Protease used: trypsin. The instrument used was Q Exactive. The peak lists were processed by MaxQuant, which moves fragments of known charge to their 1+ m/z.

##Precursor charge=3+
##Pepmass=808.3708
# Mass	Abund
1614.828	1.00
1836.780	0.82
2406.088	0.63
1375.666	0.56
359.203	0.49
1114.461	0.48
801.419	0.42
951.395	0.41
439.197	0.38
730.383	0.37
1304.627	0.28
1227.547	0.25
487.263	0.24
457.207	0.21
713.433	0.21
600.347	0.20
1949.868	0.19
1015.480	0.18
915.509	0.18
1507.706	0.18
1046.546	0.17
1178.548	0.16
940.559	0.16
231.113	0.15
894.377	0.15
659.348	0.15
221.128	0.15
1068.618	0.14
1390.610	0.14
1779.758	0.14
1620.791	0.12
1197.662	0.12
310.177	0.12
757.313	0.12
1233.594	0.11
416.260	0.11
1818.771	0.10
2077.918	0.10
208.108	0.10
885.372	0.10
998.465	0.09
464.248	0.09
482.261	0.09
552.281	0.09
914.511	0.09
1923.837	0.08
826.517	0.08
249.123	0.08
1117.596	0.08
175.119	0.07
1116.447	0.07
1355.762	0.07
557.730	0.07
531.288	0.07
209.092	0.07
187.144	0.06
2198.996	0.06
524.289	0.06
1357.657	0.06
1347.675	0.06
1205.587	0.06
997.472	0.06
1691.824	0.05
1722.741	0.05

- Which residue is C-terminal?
  Lysine [K].

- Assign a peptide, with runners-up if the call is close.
  1) QPFTIGGSGSTYIYGHC(cam)DATYK, 99%

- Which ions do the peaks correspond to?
  310.177 y2, 482.261 y4, 757.313 y6, 894.377 y7, 951.395 y8, 1114.461 y9, 557.730 y9(2+), 1227.547 y10, 1390.610 y11, 1722.741 y15, 1779.758 y16, 1836.780 y17, 1949.868 y18, 464.248 y4-H2O, 1818.771 y17-H2O, 208.108 b2-H2O, 209.092 b2-NH3, 457.207 b4-NH3, 1015.480 b11-H2O, 1178.548 b12-H2O, 1923.837 b18-H2O

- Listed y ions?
  y2, y4, y6, y7, y8, y9, y10, y11, y15, y16, y17 and y18.

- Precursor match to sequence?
  The error is +0.3 ppm relative to the theoretical m/z of 808.3706.

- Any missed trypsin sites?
  There are none.